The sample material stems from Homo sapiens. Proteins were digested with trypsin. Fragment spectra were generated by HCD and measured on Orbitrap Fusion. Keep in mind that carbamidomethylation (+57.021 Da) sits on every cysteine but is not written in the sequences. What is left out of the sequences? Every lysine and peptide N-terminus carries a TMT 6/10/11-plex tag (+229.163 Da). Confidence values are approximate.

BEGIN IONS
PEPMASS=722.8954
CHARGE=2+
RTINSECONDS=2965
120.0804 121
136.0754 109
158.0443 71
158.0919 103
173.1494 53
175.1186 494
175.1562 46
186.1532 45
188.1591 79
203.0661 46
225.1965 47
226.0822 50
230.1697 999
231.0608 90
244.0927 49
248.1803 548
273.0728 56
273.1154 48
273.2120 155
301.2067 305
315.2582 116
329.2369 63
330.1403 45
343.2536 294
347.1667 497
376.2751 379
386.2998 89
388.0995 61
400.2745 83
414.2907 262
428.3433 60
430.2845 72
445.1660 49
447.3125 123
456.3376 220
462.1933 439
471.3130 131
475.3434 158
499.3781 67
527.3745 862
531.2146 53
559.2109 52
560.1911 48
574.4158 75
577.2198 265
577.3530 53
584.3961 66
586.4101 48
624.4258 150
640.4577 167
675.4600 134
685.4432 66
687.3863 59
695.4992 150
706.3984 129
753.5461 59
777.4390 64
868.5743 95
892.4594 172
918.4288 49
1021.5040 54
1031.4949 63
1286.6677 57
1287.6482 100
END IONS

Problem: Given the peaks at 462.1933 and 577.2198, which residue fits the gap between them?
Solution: They sit 115.0265 apart, and that matches asparagine (N) with deamidation (residue mass 115.0269).

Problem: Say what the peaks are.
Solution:
whole tag	230.1697
b3	527.3745
y3	347.1667
y1	175.1186
y4	462.1933
b1	301.2067
y5	577.2198
b2	414.2907
b4	640.4577
a1	273.2120
y1-NH3	158.0919
b6	868.5743
internal-DN(deam)	231.0608
a2	386.2998
a3	499.3781
y9	1031.4949
b5	753.5461
y5-H2O	559.2109
y4-NH3	445.1660
y2-NH3	273.1154
y5-NH3	560.1911
internal-DN(deam)-CO	203.0661
y3-NH3	330.1403

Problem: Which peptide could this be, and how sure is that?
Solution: AILILDN(deam)DGDR, 99%